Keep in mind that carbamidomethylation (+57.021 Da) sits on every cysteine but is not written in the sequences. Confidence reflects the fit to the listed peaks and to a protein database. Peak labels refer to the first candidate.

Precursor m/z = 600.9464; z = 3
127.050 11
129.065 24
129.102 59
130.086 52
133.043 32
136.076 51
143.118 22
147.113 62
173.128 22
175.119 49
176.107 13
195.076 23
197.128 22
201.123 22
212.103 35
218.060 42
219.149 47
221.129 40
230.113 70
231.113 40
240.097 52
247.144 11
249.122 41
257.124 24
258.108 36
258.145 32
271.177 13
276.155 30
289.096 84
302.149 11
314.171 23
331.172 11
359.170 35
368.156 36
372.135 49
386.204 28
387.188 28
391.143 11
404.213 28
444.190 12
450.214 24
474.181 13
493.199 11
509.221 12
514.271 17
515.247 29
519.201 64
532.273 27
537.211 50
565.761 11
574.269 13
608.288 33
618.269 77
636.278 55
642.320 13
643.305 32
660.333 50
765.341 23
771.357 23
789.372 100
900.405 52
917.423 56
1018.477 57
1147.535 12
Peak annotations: 147.11 y1 +K, 276.16 y2 +E, 404.21 y3 +Q, 532.27 y4 +Q, 660.33 y5 +Q, 789.37 y6 +E, 917.42 y7 +Q, 1018.48 y8 +T, 218.06 b2 +CG, 289.10 b3 +A, 537.21 b5 +TF, 636.28 b6 +V, 129.10 y1-H2O, 130.09 y1-NH3, 258.15 y2-H2O, 386.20 y3-H2O, 387.19 y3-NH3, 515.25 y4-NH3, 642.32 y5-H2O, 643.31 y5-NH3, 771.36 y6-H2O, 900.41 y7-NH3, 450.21 y7-H2O^2, 1147.54 y9-H2O, 574.27 y9-H2O^2, 372.14 b4-H2O, 519.20 b5-H2O, 618.27 b6-H2O, 765.34 b7-H2O, 133.04 a1, 608.29 a6, 129.07 int. GA, 212.10 int. TQ-H2O, 219.15 int. FV-CO, 221.13 int. TF-CO, 230.11 int. TQ, 231.11 int. TF-H2O, 240.10 int. QE-H2O, 247.14 int. FV, 249.12 int. TF, 257.12 int. QQ, 258.11 int. QE
ID: CGATFVFTQEQQQEK (confidence 99%)
PTMs: only the fixed ones | Formula: C77H117N21O27S | Precursor error: +1.4 ppm | Backbone bonds with an ion: 12 of 14 | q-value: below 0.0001 | Measured neutral mass: 1799.817 Da

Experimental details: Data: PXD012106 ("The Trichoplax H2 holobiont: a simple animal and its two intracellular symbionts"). The sample was taken from Trichoplax sp. H2. The digesting enzyme was trypsin. The instrument in this experiment was Q Exactive; ions were fragmented by HCD.